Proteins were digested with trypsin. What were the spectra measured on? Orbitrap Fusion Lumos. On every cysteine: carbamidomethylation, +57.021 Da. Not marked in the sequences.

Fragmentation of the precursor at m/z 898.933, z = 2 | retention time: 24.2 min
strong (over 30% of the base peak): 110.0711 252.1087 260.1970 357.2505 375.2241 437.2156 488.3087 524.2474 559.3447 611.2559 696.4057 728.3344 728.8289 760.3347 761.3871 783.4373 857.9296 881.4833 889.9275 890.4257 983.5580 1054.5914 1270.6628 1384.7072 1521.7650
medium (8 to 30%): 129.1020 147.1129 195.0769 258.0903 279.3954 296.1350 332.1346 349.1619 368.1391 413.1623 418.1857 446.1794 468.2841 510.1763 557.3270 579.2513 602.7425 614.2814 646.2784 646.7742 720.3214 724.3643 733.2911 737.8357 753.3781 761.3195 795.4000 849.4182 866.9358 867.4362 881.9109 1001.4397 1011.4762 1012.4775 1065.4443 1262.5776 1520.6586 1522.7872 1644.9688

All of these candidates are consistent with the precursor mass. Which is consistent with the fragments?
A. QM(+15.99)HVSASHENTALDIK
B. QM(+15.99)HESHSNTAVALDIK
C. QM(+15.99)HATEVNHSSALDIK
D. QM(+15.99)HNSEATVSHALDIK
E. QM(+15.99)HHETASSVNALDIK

Answer: D
The b and y ion matches total 9 for A, 9 for B, 9 for C, 14 for D and 9 for E.

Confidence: very strong, 99%
Peak assignments: 110.0711 is imm H; 129.1020 is y1-H2O; 147.1129 is y1; 252.1087 is int HN; 258.0903 is b2-H2O; 260.1970 is y2; 296.1350 is int SHA; 349.1619 is b3-CH4SO; 375.2241 is y3; 413.1623 is b3; 437.2156 is int HALD; 488.3087 is y4; 510.1763 is b4-NH3; 559.3447 is y5; 611.2559 is b11-NH3^2; 646.2784 is b12-H2O^2; 646.7742 is b12-NH3^2; 696.4057 is y6; 760.3347 is b14-H2O^2; 761.3871 is y14^2; 783.4373 is y7; 866.9358 is p-CH4SO^2; 867.4362 is p-CH4SO^2 iso1; 889.9275 is p-H2O^2; 890.4257 is p-NH3^2; 983.5580 is y9; 1054.5914 is y10; 1270.6628 is y12; 1384.7072 is y13; 1521.7650 is y14